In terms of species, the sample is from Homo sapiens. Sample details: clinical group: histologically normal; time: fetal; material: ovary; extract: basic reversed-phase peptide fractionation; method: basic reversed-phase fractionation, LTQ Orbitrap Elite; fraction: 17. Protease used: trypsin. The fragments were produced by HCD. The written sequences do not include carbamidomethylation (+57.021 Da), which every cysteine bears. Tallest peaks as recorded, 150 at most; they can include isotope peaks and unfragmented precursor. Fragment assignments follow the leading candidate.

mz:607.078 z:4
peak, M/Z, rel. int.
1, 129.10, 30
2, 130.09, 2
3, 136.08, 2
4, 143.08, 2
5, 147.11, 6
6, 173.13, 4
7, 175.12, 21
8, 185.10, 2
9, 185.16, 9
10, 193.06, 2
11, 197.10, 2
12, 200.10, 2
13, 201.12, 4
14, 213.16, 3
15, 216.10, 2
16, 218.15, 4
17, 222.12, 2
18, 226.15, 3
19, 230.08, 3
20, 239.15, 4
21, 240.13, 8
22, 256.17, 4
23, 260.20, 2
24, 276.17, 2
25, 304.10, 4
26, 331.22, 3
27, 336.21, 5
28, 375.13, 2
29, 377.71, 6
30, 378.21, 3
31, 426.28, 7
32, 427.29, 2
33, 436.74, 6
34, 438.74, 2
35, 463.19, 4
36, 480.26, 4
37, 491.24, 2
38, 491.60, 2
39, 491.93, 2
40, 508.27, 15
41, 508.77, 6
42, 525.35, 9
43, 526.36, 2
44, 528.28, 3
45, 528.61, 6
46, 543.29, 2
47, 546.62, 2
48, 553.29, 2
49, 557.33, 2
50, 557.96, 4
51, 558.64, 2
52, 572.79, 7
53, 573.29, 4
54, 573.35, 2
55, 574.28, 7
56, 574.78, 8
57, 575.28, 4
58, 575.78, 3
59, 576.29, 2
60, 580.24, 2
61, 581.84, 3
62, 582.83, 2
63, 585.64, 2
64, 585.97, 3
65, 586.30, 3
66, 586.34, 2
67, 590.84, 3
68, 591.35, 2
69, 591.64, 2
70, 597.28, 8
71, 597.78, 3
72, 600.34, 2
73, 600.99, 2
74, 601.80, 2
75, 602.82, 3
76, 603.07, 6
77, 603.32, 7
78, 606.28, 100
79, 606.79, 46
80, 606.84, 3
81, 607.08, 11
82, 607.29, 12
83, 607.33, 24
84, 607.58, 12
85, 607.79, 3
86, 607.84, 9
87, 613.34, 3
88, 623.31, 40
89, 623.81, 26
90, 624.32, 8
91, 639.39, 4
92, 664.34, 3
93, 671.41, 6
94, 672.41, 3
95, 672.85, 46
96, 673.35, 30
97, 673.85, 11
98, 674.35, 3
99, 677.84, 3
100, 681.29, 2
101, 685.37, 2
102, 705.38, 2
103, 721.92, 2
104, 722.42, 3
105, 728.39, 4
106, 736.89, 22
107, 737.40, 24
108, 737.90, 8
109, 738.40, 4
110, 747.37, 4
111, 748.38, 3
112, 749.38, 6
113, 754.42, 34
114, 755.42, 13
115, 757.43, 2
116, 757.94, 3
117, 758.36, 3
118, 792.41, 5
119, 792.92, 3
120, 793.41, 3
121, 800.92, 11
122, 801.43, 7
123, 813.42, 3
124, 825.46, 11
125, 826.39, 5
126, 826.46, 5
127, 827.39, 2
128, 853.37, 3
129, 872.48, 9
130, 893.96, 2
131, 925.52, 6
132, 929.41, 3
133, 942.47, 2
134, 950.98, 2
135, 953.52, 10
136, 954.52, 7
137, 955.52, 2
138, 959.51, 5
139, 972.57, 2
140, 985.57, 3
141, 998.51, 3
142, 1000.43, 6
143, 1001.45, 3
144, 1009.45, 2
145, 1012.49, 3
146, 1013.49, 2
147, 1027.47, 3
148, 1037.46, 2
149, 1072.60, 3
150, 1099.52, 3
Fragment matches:
m/z 173.13: internal VT-CO
m/z 175.12: y1
m/z 185.16: internal VL-CO
m/z 197.10: b2-NH3
m/z 200.10: internal AQ
m/z 201.12: internal VT
m/z 213.16: internal VL
m/z 230.08: internal ND
m/z 377.71: b7^2+
m/z 378.21: b7^2+ M+1
m/z 426.28: b4
m/z 427.29: b4 M+1
m/z 491.60: y12^3+
m/z 491.93: y12^3+ M+1
m/z 508.27: y8^2+
m/z 508.77: y8^2+ M+1
m/z 525.35: b5
m/z 526.36: b5 M+1
m/z 557.96: y14^3+
m/z 572.79: y9^2+
m/z 573.29: y9^2+ M+1
m/z 573.35: y4
m/z 581.84: b11-H2O^2+
m/z 590.84: b11^2+
m/z 591.35: b11^2+ M+1
m/z 602.82: p-NH3^4+
m/z 603.07: p-NH3^4+ M+1
m/z 603.32: p-NH3^4+ M+2
m/z 607.08: p^4+
m/z 607.33: p^4+ M+1
m/z 607.58: p^4+ M+2
m/z 623.31: y10^2+
m/z 623.81: y10^2+ M+1
m/z 624.32: y10^2+ M+2
m/z 639.39: b6
m/z 672.85: y11^2+
m/z 673.35: y11^2+ M+1
m/z 673.85: y11^2+ M+2
m/z 674.35: y11^2+ M+3
m/z 685.37: y5-NH3
m/z 728.39: y12-NH3^2+
m/z 736.89: y12^2+
m/z 737.40: b7-NH3
m/z 738.40: b7-NH3 M+1
m/z 754.42: b7
m/z 755.42: b7 M+1
m/z 792.41: y13-NH3^2+
m/z 792.92: y13-NH3^2+ M+1
m/z 793.41: y13-NH3^2+ M+2
m/z 800.92: y13^2+
m/z 801.43: y13^2+ M+1
m/z 813.42: y6-NH3
m/z 825.46: b8
m/z 826.46: b8 M+1
m/z 893.96: y15^2+
m/z 925.52: a9
m/z 942.47: y16-NH3^2+
m/z 950.98: y16^2+
m/z 953.52: b9
m/z 954.52: b9 M+1
m/z 955.52: b9 M+2
m/z 998.51: y8-NH3
Best candidate: GRVLVNDAQKVTEGQQERLER - confident, 99%
PTMs: none; Chemical formula: C100H173N35O35; Explained intensity: 53%; Bond coverage: 12 of 20; Protein: Transcription intermediary factor 1-beta (TRIM28, Q13263); Species: Homo sapiens; Measured neutral mass: 2424.283 Da